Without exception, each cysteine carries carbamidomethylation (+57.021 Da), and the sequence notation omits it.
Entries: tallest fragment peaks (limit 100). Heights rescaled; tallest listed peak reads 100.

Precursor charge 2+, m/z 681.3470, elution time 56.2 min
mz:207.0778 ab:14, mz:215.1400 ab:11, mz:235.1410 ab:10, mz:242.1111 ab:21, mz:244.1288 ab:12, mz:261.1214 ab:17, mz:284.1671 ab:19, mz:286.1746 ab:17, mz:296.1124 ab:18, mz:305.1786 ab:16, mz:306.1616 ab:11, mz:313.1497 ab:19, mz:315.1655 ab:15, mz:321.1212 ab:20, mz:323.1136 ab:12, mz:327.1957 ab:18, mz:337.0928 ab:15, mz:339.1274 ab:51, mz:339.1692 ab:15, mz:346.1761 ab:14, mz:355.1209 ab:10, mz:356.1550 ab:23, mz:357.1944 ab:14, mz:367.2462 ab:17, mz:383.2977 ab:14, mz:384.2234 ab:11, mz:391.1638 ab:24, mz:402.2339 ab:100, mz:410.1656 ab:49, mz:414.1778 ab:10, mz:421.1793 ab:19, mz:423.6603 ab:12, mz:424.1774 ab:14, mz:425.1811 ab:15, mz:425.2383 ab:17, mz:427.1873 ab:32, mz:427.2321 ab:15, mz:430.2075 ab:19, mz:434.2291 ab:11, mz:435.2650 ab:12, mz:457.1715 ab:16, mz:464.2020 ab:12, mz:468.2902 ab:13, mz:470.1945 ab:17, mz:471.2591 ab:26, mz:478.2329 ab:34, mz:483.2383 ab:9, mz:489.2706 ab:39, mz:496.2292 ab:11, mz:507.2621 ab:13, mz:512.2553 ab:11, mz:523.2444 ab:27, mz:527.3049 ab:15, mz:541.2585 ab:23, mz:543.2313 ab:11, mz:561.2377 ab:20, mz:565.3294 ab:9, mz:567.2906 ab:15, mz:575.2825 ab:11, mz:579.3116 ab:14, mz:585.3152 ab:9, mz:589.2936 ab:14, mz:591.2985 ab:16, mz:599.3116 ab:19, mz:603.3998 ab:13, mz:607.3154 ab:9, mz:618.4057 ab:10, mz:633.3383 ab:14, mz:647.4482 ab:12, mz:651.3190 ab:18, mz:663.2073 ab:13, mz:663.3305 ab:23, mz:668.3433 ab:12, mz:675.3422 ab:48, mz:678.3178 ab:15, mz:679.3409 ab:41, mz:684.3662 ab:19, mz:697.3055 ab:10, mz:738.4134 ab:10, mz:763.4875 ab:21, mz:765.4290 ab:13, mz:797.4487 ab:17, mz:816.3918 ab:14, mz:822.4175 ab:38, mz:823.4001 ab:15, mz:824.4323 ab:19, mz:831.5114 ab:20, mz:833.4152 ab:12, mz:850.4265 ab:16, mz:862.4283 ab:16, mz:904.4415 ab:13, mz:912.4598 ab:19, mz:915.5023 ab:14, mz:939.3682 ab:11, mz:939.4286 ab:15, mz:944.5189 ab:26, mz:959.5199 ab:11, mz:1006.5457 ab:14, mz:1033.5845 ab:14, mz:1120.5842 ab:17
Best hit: [Acetyl]-QANALFWSPTGK
Match probability: 0.90
Molecular formula: C63H92N16O18
Calculated mass: 1360.6776 Da
Measured neutral mass: 1360.679 Da
Order not fixed by the main ion series: Q1-A2, T10-K12
Fragment annotation:
  242.1111 b2
  305.1786 y3
  339.1274 b3-17
  356.1550 b3
  384.2234 y4-18
  402.2339 y4
  410.1656 b4-17
  427.1873 b4
  471.2591 y5-18
  489.2706 y5
  523.2444 b5-17
  675.3422 y6
  822.4175 y7
  1006.5457 y9
  1120.5842 y10

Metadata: Species of origin: Arabidopsis thaliana. Conditions of this sample: extract: IgG bead affinity purification, in-gel tryptic digest. Proteolysis was carried out with trypsin. The mass spectrometer was maXis.